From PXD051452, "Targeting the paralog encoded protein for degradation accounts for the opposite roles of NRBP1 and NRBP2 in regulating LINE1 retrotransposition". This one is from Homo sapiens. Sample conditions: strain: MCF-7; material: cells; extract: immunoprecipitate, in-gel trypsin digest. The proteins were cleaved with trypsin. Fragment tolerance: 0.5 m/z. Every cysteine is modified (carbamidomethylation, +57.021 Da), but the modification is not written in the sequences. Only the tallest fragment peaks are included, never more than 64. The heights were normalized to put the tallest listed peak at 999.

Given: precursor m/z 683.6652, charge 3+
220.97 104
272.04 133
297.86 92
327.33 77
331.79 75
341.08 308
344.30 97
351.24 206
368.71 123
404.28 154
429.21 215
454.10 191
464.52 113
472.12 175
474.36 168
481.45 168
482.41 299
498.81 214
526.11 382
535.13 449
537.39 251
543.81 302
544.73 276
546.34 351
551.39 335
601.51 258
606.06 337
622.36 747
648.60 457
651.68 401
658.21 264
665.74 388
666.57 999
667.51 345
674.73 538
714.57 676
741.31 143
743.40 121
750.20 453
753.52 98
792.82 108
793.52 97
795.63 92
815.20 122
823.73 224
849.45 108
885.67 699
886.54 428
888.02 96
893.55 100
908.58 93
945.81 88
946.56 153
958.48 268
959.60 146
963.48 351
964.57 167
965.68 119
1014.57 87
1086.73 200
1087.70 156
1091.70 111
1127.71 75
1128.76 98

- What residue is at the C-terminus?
  That is arginine (R).

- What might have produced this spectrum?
  SAGGRLETSVQGGGGLAM[+15.9949]NDR, probability 99%

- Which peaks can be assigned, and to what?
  {"272.04": "b6++ or y2-H2O", "327.33": "b7-H2O++", "404.28": "y3", "429.21": "b5", "482.41": "y10++", "543.81": "b11++", "546.34": "y11++", "551.39": "y4", "622.36": "y5", "658.21": "b15++", "714.57": "b16++", "750.20": "b17++", "823.73": "b18++", "849.45": "y8", "958.48": "b10", "959.60": "b10 isotope", "963.48": "y10", "964.57": "y10 isotope", "1086.73": "b11", "1087.70": "b11 isotope", "1091.70": "y11"}

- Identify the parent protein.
  Inner nuclear membrane protein Man1 (LEMD3, Q9Y2U8), residues 301 to 321.

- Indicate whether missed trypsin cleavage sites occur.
  The peptide has 1, after R5.